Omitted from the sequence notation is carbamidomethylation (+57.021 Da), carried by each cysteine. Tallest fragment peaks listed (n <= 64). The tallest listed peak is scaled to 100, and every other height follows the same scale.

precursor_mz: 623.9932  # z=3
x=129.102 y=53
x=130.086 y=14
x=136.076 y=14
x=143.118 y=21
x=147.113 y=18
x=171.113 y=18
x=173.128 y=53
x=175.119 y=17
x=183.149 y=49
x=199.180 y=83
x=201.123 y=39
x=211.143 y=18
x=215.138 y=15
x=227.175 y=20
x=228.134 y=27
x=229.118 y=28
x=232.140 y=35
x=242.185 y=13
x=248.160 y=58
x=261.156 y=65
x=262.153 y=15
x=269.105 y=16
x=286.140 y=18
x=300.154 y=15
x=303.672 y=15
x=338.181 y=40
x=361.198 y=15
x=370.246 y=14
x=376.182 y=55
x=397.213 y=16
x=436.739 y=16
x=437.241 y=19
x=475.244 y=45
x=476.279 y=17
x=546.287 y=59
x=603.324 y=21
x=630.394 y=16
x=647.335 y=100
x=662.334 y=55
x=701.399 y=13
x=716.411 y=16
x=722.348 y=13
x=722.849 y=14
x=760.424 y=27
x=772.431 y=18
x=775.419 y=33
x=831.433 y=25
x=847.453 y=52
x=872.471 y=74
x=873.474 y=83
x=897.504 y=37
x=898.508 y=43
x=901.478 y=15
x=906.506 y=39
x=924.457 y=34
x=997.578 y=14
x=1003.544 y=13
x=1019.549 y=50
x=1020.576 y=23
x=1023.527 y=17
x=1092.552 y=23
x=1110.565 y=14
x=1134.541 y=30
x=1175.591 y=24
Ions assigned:
y_1 +K 147.113
y_3 +GG 261.156
y_4 +D 376.182
y_5 +V 475.244
y_6 +A 546.287
y_7 +T 647.335
y_8 +L 760.424
y_9 +S 847.453
y_11 +GV 1003.544
y_13 +GN[+0.9840] 1175.591
y_15²⁺ +HM 722.348
b_2 +LI 227.175
b_9 924.457
b_10 +V 1023.527
b_11 +S 1110.565
y_1-H2O 129.102
y_1-NH3 130.086
b_11-H2O 1092.552
b_12-H2O²⁺ 603.324
a_2 199.180
int(AVD) 286.140
int(TVH) 338.181
y_15²⁺+i 722.849
Matches:
1. LITVHMGN[+0.9840]GVSLTAVDGGK: probable
PTMs: deamidation on N8
Molecular formula: C80H136N22O27S
Calculated monoisotopic mass: 1868.9666 Da
Precursor mass error: -4.7 ppm
Intensity explained: 42%
Bonds covered: 13 of 18
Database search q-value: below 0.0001
Protein match: Acetate kinase (ackA, Q8DS57)
Residues: 203-221
Taxon: Streptococcus mutans
Neutral mass: 1868.958 Da

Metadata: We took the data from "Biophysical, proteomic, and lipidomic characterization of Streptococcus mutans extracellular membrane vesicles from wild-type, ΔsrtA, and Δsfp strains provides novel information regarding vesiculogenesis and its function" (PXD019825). The specimen is from Streptococcus mutans serotype C. Recorded for this sample: material: cytoplasmic membrane; medium: Terleckyj defined medium; genotype: wild type. The proteins had been digested by trypsin. The instrument in this experiment was Q Exactive HF.